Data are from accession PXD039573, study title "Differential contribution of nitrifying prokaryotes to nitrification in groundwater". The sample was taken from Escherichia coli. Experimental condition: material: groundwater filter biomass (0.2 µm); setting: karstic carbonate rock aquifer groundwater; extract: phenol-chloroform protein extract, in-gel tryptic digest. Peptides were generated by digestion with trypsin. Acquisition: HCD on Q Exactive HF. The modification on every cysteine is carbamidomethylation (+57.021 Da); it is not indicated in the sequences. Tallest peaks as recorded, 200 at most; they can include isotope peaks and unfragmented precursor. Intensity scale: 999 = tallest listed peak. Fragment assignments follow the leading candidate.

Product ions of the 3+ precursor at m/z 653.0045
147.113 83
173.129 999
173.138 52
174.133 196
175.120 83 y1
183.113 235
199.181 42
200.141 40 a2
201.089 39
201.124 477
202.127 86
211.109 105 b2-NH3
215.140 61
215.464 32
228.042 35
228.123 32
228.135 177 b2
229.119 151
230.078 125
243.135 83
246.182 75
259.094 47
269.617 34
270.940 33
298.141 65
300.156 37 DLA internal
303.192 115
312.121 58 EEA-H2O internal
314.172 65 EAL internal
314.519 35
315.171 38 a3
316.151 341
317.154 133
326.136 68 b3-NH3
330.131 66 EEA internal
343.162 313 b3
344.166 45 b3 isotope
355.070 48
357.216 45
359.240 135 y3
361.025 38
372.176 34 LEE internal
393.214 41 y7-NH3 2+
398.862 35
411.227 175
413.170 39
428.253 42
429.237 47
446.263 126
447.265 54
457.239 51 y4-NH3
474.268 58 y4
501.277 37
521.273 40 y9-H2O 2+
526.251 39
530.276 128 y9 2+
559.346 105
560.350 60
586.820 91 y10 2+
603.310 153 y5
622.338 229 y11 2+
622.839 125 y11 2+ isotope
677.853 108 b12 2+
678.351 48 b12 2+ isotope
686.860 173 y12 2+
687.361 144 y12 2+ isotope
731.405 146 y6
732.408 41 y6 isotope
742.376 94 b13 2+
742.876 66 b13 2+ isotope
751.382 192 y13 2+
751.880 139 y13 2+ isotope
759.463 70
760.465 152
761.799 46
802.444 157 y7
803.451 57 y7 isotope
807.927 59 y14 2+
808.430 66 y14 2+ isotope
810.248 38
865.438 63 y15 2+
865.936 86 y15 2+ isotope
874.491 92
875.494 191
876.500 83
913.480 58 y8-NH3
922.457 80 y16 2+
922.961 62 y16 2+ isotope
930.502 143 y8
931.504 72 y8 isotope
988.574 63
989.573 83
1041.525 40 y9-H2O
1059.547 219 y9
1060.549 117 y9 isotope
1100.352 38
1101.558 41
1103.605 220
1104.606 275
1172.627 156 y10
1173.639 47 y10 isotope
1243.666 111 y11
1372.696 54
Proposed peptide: LNDLEEALQ(deam)QAKEDLAR
Estimated confidence: very high, 99%
PTMs: deamidation on Q9
Calculated mass: 1955.9800 Da
Precursor mass error: +6.0 ppm
Explained intensity: 45%
Bond coverage: 15 of 16
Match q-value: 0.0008
From protein: Keratin, type II cytoskeletal 2 epidermal (KRT2, P35908)
Residues: 442-458
Taxon: Homo sapiens
Order not shown by the fragments: L15-A16